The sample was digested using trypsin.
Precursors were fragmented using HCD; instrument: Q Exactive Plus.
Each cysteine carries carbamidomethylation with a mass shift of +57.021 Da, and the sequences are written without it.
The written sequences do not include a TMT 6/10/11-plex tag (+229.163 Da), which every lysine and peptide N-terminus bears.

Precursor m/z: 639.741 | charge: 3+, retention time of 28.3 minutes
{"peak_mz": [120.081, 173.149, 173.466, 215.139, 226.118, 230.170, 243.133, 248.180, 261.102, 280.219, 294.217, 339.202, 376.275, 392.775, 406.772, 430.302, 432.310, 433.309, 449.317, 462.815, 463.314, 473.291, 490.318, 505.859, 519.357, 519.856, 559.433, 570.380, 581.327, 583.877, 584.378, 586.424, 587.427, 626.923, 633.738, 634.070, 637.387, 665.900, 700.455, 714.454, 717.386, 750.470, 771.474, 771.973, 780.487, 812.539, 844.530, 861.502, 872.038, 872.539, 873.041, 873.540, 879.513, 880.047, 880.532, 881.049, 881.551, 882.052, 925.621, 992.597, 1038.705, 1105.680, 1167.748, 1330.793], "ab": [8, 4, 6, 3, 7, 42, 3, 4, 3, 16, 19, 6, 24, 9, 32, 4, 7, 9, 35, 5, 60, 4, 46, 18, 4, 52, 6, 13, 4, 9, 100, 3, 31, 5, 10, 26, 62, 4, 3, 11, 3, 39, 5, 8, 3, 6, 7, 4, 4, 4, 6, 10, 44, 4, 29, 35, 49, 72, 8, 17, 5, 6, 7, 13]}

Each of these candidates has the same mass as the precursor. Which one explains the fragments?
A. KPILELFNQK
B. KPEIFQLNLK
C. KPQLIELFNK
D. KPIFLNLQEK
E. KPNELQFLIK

Option C. Tally of matched b and y ions: 6 for A, 7 for B, 21 for C, 6 for D and 6 for E.

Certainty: 99%
Peak identities:
* 120.08 = immonium F
* 215.14 = internal IE-CO
* 226.12 = internal PQ
* 230.17 = cleaved tag
* 243.13 = internal IE
* 294.22 = b1²⁺
* 339.20 = internal PQL
* 376.28 = y1
* 406.77 = b3²⁺
* 463.31 = b4²⁺
* 473.29 = y2-NH3
* 490.32 = y2
* 519.86 = b5²⁺
* 559.43 = a1
* 581.33 = internal PQLIE
* 584.38 = b6²⁺
* 587.43 = b1
* 633.74 = precursor-H2O³⁺
* 634.07 = precursor-NH3³⁺
* 637.39 = y3
* 665.90 = y9²⁺
* 714.45 = b8²⁺
* 750.47 = y4
* 771.47 = b9²⁺
* 771.97 = b9²⁺+i
* 812.54 = b3
* 861.50 = y5-H2O
* 879.51 = y5
* 925.62 = b4
* 992.60 = y6
* 1038.71 = b5
* 1105.68 = y7
* 1167.75 = b6
* 1330.79 = y9